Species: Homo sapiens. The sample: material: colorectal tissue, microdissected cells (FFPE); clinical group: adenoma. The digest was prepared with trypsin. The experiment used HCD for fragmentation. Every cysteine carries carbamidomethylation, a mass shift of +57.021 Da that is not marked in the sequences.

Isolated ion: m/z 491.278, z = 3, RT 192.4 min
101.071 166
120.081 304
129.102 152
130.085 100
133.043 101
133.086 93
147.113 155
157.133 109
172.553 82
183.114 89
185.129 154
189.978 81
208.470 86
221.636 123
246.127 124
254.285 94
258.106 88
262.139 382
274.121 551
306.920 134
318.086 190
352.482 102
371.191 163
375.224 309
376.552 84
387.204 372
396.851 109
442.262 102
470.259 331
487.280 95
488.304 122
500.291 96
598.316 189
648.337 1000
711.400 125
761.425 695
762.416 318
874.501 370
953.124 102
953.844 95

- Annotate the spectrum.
  147.113 -> y1 +K, 262.139 -> y2 +D, 375.224 -> y3 +I, 488.304 -> y4 +L, 648.337 -> y5 +C, 761.425 -> y6 +L, 874.501 -> y7 +L, 185.129 -> b2 +LA, 371.191 -> b4 +EG, 470.259 -> b5 +V, 598.316 -> b6 +Q, 711.400 -> b7 +L, 129.102 -> y1-18, 130.085 -> y1-17, 157.133 -> a2, 442.262 -> a5, 246.127 -> internal-LC-28, 258.106 -> internal-AEG, 274.121 -> internal-LC, 387.204 -> internal-LLC, 500.291 -> internal-LLCL, 101.071 -> Q immonium, 133.043 -> C(cam) immonium

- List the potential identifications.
  LAEGVQLLCLIDK (confidence 99%)

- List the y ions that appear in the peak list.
  y1, y2, y3, y4, y5, y6 and y7.